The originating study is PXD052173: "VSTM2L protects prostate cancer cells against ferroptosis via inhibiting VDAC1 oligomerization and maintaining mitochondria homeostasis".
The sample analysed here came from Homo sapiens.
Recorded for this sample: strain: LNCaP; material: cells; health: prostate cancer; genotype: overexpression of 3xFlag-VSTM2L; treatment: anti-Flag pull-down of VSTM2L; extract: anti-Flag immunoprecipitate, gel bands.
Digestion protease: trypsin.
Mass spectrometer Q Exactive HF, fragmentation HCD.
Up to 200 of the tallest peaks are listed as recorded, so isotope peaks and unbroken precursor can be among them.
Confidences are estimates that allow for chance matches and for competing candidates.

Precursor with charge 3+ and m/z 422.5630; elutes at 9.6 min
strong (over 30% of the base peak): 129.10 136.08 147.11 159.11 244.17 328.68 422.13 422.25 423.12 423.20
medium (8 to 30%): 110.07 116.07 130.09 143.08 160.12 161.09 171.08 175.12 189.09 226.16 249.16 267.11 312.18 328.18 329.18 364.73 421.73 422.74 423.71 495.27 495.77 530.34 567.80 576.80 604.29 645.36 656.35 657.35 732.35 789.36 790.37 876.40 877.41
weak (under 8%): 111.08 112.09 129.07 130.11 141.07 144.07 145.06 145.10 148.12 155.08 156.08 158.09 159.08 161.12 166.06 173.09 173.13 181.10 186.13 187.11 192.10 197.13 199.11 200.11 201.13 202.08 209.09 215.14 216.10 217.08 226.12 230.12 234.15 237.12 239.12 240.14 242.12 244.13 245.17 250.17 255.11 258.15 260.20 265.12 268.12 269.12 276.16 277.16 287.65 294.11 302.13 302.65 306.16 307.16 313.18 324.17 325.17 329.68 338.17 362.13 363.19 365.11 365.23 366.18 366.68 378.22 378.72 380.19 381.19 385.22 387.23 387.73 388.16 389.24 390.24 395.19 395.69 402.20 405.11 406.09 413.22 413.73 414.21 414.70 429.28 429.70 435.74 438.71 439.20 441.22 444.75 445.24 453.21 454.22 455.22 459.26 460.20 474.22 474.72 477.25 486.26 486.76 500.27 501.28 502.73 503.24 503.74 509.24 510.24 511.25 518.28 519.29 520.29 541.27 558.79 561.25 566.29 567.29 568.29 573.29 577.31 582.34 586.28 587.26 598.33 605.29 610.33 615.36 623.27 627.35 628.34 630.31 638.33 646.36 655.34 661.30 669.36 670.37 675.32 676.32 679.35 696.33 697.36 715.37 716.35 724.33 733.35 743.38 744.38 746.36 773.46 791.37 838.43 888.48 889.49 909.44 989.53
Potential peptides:
  LYTDKDTGKPK	99%
Elemental formula: C56H92N14O19
Precursor error: +0.7 ppm
Cleavages seen: 9 of 10
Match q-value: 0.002
From protein: TATA-binding protein-associated factor 2N (TAF15, Q92804)
Position in protein: 273-283
Species: Homo sapiens
Observed mass: 1264.667 Da
Cleavage: one end was not made by the enzyme
Order taken from the database: G8-K9
Interpreted peaks: 129.10 y1-H2O; 130.09 y1-NH3; 130.11 y1-H2O M+1; 136.08 imm. Y; 147.11 y1; 148.12 y1 M+1; 215.14 y4++; 226.16 y2-H2O; 244.17 y2; 245.17 y2 M+1; 249.16 a2; 250.17 a2 M+1; 302.65 b5-NH3++; 378.72 y7-NH3++; 387.23 y7++; 402.20 internal KDTG; 429.28 y4; 435.74 y8-H2O++; 438.71 b8-H2O++; 439.20 b8-H2O++ M+1; 444.75 y8++; 445.24 y8++ M+1; 460.20 internal TDKD; 486.26 y9-H2O++; 486.76 y9-H2O++ M+1; 495.27 y9++; 495.77 y9++ M+1; 530.34 y5; 567.80 y10-H2O++; 568.29 y10-H2O++ M+1; 576.80 y10++; 577.31 y10++ M+1; 604.29 b5-NH3; 627.35 y6-H2O; 628.34 y6-NH3; 645.36 y6; 646.36 y6 M+1; 773.46 y7; 876.40 b8-H2O; 877.41 b8-H2O M+1; 888.48 y8; 989.53 y9